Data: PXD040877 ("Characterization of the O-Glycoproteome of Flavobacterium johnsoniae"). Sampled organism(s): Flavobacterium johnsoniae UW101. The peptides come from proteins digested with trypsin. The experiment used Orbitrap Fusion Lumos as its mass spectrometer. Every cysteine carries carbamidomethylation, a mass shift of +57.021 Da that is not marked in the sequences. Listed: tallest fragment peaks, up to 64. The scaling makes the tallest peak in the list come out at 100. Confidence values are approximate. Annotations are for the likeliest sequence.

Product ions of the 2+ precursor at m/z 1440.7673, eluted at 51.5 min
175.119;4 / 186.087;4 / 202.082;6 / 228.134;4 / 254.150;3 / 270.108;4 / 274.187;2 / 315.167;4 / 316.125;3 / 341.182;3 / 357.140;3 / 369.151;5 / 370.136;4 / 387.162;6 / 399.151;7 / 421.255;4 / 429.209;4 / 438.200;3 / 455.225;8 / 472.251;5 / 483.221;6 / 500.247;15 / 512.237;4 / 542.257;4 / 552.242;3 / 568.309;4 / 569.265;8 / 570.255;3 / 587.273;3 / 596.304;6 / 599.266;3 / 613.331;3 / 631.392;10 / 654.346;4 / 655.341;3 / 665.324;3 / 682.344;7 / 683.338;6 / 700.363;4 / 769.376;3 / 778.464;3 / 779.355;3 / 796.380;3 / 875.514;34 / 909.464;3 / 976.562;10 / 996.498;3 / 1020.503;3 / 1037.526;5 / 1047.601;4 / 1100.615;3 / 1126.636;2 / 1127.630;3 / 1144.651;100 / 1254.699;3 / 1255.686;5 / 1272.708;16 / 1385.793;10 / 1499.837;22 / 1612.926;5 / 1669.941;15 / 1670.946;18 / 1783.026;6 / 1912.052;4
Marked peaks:
1144.651  y10
875.514  y7
1499.837  y13
1670.946  y15 iso1
1272.708  y11
1669.941  y15
500.247  b5
631.392  y5
1385.793  y12
976.562  y8
399.151  PGDE internal
683.338  b7-NH3
202.082  NS internal
1783.026  y16
483.221  b5-NH3
596.304  b6-NH3
387.162  b4
369.151  b4-H2O
1255.686  y11-NH3
472.251  a5
1612.926  y14
186.087  b2
270.108  PGD internal
175.119  y1
700.363  b7
315.167  SNI internal
429.209  NSNI internal
512.237  PGDEI internal
228.134  NI internal
421.255  y3
370.136  b4-NH3
1912.052  y17
1047.601  y9
1127.630  y10-NH3
778.464  y6
613.331  b6
1254.699  y11-H2O
357.140  SPGD internal
316.125  NSN internal
1126.636  y10-H2O
274.187  y2
Match: ANSNILSPGDEIGINLQPATPFPIFVR, 0.99
Theoretical neutral mass: 2879.5181 Da; Error: +0.7 ppm; Intensity explained: 81%; Bond coverage: 21 of 26; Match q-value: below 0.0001; Protein match: Uncharacterized protein (Fjoh_0609, A5FMC3); Residues the ladder does not order: A1-N2, S3-N4, P8-D10, P23-I24